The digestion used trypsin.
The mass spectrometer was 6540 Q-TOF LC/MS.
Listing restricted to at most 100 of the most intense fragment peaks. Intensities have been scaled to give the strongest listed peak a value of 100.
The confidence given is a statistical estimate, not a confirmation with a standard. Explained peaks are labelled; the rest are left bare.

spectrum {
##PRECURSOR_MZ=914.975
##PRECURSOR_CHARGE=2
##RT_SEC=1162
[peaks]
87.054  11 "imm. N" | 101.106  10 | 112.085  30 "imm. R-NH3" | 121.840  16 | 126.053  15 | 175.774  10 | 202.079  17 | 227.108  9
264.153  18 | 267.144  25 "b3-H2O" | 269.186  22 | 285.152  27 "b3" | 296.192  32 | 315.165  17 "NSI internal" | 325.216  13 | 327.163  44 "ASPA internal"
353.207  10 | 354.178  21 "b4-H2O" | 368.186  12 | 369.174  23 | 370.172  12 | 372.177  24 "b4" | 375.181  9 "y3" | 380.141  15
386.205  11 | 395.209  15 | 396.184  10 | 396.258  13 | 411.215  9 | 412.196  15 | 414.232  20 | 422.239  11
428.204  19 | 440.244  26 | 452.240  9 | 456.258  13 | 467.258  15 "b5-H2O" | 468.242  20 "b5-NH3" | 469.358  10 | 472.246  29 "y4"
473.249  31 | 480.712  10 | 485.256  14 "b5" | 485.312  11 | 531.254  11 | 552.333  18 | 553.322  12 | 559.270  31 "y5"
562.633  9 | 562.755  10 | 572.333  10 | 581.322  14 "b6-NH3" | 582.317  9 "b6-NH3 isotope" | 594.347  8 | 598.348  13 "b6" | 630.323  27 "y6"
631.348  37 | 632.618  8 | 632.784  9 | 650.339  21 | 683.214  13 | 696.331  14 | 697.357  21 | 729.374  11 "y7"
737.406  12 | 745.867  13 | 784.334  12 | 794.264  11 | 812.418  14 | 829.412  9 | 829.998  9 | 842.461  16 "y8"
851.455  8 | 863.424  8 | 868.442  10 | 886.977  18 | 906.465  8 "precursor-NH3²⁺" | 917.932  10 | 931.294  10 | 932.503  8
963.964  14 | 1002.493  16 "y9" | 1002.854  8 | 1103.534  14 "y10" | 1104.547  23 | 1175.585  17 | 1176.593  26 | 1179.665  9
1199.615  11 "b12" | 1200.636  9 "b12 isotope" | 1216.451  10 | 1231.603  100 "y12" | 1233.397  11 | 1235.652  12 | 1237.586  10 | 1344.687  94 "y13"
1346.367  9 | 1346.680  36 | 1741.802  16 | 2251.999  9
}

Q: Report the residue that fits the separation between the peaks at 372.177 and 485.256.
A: The gap equals 113.079 and corresponds to leucine or isoleucine (L/I), which has a residue mass of 113.084.

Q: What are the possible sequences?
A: VANSIIGATC[Carbamidomethyl]LVASPAER
Match confidence: confident, 99%

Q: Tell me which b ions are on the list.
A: b3, b4, b5, b6 and b12.